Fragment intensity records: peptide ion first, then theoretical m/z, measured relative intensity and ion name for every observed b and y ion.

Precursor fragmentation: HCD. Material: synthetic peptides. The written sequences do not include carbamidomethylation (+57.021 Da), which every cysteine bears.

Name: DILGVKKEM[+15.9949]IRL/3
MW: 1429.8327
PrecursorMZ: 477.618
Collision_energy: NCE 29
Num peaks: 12
132.102 11 y1
229.118 285 b2
342.202 22 b3
399.224 11 b4
403.234 22 y6^2+
467.281 132 y7^2+
516.815 66 y8^2+
545.326 768 y9^2+
548.323 11 y4
601.868 999 y10^2+
677.365 44 y5
805.460 44 y6

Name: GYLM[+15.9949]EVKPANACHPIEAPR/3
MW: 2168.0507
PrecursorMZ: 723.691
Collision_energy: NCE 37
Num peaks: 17
175.119 210 y1
221.092 190 b2
272.172 110 y2
334.176 170 b3
343.209 240 y3
472.251 110 y4
585.336 160 y5
618.301 90 y11^2+
666.828 230 y12^2+
682.388 999 y6
730.875 120 y13^2+
819.447 110 y7
918.448 70 y16^2+
979.478 160 y8
1050.515 130 y9
1164.558 70 y10
1332.648 320 y12

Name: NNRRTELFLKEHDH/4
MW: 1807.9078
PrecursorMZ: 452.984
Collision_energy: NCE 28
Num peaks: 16
156.077 726 y1
204.585 91 y3^2+
269.106 91 y4^2+
271.104 272 y2
333.154 91 y5^2+
386.196 182 b6^2+
408.163 272 y3
442.738 363 b7^2+
467.925 182 b11^3+
513.611 363 b12^3+
516.273 999 b8^2+
537.205 363 y4
551.953 999 b13^3+
572.815 999 b9^2+
636.862 363 b10^2+
665.300 182 y5

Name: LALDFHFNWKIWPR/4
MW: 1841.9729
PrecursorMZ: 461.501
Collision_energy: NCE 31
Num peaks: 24
175.119 280 y1
185.128 589 b2
272.172 470 y2
286.171 40 y4^2+
350.219 60 y5^2+
428.565 160 y9^3+
443.258 90 y6^2+
458.251 799 y3
477.588 240 y10^3+
500.280 80 y7^2+
515.930 290 y11^3+
553.625 350 y12^3+
571.335 999 y4
573.814 410 y8^2+
577.304 340 y13^3+
636.830 50 b10^2+
642.343 719 y9^2+
699.430 350 y5
715.878 400 y10^2+
773.391 859 y11^2+
829.933 90 y12^2+
885.509 160 y6
999.552 310 y7
1146.621 250 y8

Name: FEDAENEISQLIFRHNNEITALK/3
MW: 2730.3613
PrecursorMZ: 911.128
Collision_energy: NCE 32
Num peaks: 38
147.113 250 y1
260.197 180 y2
277.118 889 b2
331.234 190 y3
392.145 999 b3
432.282 370 y4
463.182 200 b4
545.366 160 y5
592.225 120 b5
598.331 70 y10^2+
671.865 140 y11^2+
674.408 40 y6
706.268 40 b6
728.407 190 y12^2+
784.949 140 y13^2+
788.451 50 y7
835.310 100 b7
848.978 130 y14^2+
892.494 859 y15^2+
902.494 140 y8
915.444 20 b15^2+
948.395 20 b8
949.036 669 y16^2+
1013.558 440 y17^2+
1039.553 110 y9
1070.579 799 y18^2+
1094.009 40 b18^2+
1135.100 460 y19^2+
1170.619 320 y20^2+
1195.654 60 y10
1228.132 709 y21^2+
1236.593 40 b21^2+
1292.654 120 y22^2+
1293.135 160 b22^2+
1342.723 80 y11
1455.807 60 y12
1568.891 20 y13
1783.981 40 y15